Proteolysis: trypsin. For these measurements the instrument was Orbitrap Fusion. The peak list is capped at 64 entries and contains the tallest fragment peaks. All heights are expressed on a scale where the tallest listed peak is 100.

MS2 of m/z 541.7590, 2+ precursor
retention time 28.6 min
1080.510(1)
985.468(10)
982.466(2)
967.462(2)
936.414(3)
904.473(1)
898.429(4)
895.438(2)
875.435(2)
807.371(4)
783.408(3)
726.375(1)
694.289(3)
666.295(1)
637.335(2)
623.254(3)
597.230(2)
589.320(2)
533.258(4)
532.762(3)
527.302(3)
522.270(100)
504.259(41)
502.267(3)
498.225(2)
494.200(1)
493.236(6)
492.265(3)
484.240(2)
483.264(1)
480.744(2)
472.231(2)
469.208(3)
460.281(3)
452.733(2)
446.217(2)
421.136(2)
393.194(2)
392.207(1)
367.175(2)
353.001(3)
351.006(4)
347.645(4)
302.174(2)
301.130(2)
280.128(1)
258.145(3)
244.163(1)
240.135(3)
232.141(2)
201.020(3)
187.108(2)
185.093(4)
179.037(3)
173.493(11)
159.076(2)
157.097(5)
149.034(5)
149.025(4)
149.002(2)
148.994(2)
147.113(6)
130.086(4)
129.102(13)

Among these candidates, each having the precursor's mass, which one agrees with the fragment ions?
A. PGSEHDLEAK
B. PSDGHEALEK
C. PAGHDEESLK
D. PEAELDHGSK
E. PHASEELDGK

B, i.e. PSDGHEALEK. Matches (b and y ions) = 6 for A, 16 for B, 4 for C, 5 for D and 5 for E.

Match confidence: 99%
Peaks accounted for: y(1) (147.113), y(4) (460.281), y(5) (589.320), y(6) (726.375), y(7) (783.408), y(7)²⁺ (392.207), y(8) (898.429), y(9) (985.468), y(9)²⁺ (493.236), b(2) (185.093), b(5) (494.200), b(6) (623.254), b(7) (694.289), b(7)²⁺ (347.645), b(8) (807.371), b(9) (936.414), y(1)-H2O (129.102), y(1)-NH3 (130.086), y(2)-H2O (258.145), y(9)-H2O (967.462), y(9)-H2O²⁺ (484.240), a(2) (157.097), precursor-H2O²⁺ (532.762), precursor-NH3²⁺ (533.258)